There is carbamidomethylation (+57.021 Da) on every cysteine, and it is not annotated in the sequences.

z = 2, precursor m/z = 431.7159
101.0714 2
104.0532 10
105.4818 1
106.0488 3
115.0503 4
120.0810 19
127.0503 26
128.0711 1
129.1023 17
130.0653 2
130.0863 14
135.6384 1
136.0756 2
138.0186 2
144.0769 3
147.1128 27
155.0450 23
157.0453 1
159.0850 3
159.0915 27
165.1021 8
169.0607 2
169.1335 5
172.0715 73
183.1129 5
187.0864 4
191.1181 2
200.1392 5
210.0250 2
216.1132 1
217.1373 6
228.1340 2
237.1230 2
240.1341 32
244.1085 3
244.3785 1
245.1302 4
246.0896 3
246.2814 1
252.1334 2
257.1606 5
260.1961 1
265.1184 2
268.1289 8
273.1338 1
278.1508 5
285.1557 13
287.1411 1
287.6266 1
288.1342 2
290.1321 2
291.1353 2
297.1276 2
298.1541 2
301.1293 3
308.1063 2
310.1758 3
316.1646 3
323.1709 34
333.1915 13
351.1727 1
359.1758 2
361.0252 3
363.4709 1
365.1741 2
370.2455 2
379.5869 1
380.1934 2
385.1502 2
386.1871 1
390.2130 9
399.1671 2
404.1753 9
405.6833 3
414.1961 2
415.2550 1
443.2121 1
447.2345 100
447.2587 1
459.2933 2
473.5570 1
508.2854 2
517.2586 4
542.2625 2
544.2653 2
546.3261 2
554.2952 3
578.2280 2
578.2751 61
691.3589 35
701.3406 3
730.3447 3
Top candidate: GNLMGGWK - 99%
Molecular formula: C38H59N11O10S; Calculated mass: 861.4167 Da; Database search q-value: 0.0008; Precursor neutral mass: 861.417 Da
Fragment ions: 104.05 = immonium M, 115.05 = int(GG), 129.10 = y1-H2O, 130.09 = y1-NH3, 144.08 = a2, 147.11 = y1, 155.05 = b2-NH3, 159.09 = immonium W, 172.07 = b2, 200.14 = int(NL-CO), 216.11 = int(GW-CO), 217.14 = int(LM-CO), 228.13 = int(NL), 244.11 = int(GW), 245.13 = int(LM), 246.09 = int(MGG), 257.16 = a3, 268.13 = b3-NH3, 285.16 = b3, 301.13 = int(GGW), 316.16 = y2-NH3, 333.19 = y2, 359.18 = int(NLM), 390.21 = y3, 399.17 = b4-NH3, 447.23 = y4, 578.28 = y5, 691.36 = y6

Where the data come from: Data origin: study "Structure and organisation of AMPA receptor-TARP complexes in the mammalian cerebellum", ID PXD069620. Species of origin: Sus scrofa domesticus. The sample: material: cerebellar synaptosome AMPA receptor complexes; treatment: GluA4 nanobody (Nb74) pull-down. Protease for the digest: trypsin. Setup: Q Exactive Plus, HCD.